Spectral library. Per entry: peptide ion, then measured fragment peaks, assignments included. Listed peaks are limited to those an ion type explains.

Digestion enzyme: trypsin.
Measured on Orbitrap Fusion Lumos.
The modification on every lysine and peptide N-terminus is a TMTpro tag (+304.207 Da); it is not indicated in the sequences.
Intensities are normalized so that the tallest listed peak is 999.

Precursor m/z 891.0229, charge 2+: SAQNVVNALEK
[305.2141, 245] whole tag
[392.2459, 437] b1
[451.3197, 833] y1
[463.2831, 361] b2
[563.3471, 103] a3
[580.3615, 632] y2
[591.3406, 364] b3
[677.3892, 104] a4
[693.4470, 401] y3
[705.3842, 829] b4
[764.4833, 325] y4
[776.4550, 290] a5
[804.4521, 999] b5
[878.5256, 756] y5
[882.0178, 126] parent-H2O^2
[882.5111, 581] parent-NH3^2
[903.5203, 782] b6
[977.5948, 520] y6
[1017.5619, 500] b7
[1076.6595, 158] y7
[1088.5985, 431] b8
[1190.7029, 191] y8
[1201.6813, 334] b9
[1330.7312, 262] b10
[1389.7986, 125] y10
Confidence in the match: very strong

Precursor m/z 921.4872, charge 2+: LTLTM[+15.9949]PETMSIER
[175.1186, 36] y1
[305.2137, 28] whole tag
[390.3036, 51] a1
[418.2982, 105] b1
[519.3456, 65] b2
[632.4279, 52] b3
[705.4781, 16] a4
[733.4752, 52] b4
[736.3612, 35] y6
[816.5100, 37] b5-CH4SO
[889.4863, 999] parent-CH4SO^2
[912.4780, 39] parent-H2O^2
[962.4581, 93] y8
[1045.4915, 45] y9-CH4SO
[1146.5435, 55] y10-CH4SO
[1259.6272, 29] y11-CH4SO
[1360.6719, 85] y12-CH4SO
[1424.6770, 14] y12
Confidence in the match: very strong

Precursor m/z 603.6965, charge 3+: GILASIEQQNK
[240.0974, 284] internal-EQ-H2O
[258.1084, 79] internal-EQ
[305.2140, 227] whole tag
[362.2360, 105] b1
[447.3249, 127] a2
[451.3196, 680] y1
[475.3194, 605] b2
[548.3360, 100] y2-NH3
[565.3621, 770] y2
[588.4031, 732] b3
[659.4395, 627] b4
[676.3954, 191] y3-NH3
[693.4214, 290] y3
[718.4785, 110] a5
[724.4244, 71] y10^2
[724.9245, 78] y10^2 iso1
[728.4621, 833] b5-H2O
[746.4726, 999] b5
[804.4522, 135] y4-NH3
[821.4804, 124] y4
[831.5630, 73] a6
[841.5458, 207] b6-H2O
[859.5561, 134] b6
[950.5209, 99] y5
[988.5966, 223] b7
Confidence in the match: very strong

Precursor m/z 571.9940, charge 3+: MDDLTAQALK
[200.1027, 92] internal-AQ
[305.2141, 137] whole tag
[436.2573, 57] b1
[451.3198, 863] y1
[551.2827, 106] b2
[564.4042, 524] y2
[635.4407, 381] y3
[666.3083, 999] b3
[746.4749, 99] y4-NH3
[763.4987, 72] y4
[779.3911, 478] b4
[862.4285, 343] b5-H2O
[880.4337, 230] b5
[951.4775, 156] b6
Confidence in the match: very strong